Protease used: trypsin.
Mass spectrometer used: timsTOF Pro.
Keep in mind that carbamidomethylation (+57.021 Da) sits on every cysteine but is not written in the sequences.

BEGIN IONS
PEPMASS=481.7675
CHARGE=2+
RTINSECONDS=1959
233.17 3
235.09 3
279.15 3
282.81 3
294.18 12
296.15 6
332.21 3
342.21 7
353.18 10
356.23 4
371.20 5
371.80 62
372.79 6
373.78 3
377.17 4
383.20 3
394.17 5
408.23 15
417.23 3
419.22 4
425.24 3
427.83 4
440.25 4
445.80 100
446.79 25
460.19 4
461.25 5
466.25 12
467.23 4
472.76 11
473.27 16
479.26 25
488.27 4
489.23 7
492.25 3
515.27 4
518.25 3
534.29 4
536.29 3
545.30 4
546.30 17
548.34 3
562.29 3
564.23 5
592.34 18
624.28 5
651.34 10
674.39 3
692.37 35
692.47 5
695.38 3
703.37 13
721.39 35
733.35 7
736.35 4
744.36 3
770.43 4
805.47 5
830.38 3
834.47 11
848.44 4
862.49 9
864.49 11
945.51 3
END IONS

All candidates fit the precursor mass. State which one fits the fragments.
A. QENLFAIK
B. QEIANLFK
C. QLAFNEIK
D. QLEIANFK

Candidate D: QLEIANFK.

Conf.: very strong, 99%
Peak assignments: y2 294.18 | b3-18 353.18 | b3 371.20 | y3 408.23 | y4-18 461.25 | prec-18^2 472.76 | y4 479.26 | y5 592.34 | b6-18 651.34 | y6-18 703.37 | y6 721.39 | y7 834.47